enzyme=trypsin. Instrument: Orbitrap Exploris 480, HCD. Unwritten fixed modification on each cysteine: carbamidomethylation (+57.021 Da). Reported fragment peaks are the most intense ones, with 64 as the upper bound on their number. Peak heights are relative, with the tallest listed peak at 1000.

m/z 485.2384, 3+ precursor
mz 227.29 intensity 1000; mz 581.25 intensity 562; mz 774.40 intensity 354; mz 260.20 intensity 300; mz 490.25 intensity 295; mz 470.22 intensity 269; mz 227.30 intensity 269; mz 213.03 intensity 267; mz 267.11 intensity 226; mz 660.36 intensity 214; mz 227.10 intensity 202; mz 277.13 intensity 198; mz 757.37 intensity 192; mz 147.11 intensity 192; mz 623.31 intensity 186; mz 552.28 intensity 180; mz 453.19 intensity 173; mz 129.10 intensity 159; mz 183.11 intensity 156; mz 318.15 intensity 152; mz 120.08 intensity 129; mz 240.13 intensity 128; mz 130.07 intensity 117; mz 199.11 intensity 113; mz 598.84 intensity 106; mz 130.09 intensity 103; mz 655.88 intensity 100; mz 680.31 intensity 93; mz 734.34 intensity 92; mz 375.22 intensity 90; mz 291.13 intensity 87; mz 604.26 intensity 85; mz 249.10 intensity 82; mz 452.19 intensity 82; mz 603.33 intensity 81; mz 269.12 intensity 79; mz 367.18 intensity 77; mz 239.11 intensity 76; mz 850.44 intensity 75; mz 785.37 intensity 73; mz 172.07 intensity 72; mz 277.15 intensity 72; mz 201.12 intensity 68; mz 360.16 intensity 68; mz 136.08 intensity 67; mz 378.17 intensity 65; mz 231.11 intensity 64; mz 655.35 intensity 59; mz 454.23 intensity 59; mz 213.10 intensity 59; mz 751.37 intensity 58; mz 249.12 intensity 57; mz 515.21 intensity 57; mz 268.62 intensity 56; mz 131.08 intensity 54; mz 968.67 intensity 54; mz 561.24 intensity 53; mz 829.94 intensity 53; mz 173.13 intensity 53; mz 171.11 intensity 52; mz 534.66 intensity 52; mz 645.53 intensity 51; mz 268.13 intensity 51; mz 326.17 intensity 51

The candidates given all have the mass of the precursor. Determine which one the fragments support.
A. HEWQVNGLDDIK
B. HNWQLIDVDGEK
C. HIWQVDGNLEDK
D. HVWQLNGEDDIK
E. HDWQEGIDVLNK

A, which is HEWQVNGLDDIK. Matching b and y ions: 12 for A, 2 for B, 1 for C, 4 for D and 2 for E.

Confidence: 0.99
Peak assignments: y1-18 = 129.10, y1-17 = 130.09, y1 = 147.11, a2 = 239.11, b2-18 = 249.10, y2 = 260.20, b2 = 267.11, b4^2+ = 291.13, y3 = 375.22, b3 = 453.19, y4 = 490.25, b4 = 581.25, y5 = 603.33, y6 = 660.36, b5 = 680.31, y7-17 = 757.37, y7 = 774.40